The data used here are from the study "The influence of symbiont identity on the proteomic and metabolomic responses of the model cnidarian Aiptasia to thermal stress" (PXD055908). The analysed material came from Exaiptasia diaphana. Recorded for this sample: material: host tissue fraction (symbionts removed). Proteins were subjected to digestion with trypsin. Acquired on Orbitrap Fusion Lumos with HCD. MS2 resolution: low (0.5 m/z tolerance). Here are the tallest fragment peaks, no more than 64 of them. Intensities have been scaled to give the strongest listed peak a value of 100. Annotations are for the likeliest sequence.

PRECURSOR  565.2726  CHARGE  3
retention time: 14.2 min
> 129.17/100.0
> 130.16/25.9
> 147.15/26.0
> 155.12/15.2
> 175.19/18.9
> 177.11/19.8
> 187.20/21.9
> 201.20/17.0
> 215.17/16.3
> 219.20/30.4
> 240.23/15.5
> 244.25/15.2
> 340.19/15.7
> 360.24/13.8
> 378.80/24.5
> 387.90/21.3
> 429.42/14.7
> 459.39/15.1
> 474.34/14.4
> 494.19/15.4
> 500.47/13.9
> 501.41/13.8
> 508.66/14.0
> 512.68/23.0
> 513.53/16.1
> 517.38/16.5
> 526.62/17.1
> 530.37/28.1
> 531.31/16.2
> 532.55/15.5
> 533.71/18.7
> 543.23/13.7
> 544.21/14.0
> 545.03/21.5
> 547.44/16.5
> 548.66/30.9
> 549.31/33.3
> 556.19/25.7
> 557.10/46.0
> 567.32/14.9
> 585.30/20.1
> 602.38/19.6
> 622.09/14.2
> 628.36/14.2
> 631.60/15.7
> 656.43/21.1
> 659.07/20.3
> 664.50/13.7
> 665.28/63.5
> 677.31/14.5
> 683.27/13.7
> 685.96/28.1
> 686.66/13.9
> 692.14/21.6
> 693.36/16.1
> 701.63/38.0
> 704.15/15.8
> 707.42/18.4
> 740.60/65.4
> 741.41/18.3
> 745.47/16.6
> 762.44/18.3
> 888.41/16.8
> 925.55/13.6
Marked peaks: y1+ = 175.19 | y3+ = 360.24 | y4+ = 459.39 | y11++ = 656.43 | y12++ = 692.14 | y13++ = 740.60 | b2+ = 215.17 | a2+ = 187.20 | y5+ or y9++ = 530.37
Likeliest peptide: ITPAHDHNDYAVGQR
Confidence: 99%
Mods: none | Chemical formula: C72H108N24O24 | Theoretical neutral mass: 1692.7968 Da | Mass error: -0.5 ppm | Share of listed intensity explained: 16% | Cleavages seen: 6 of 14 | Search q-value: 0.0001 | Protein match: Valine--tRNA ligase (A0A913YCG2) | Residues the ladder does not order: I1-T2, H5-A11, G13-Q14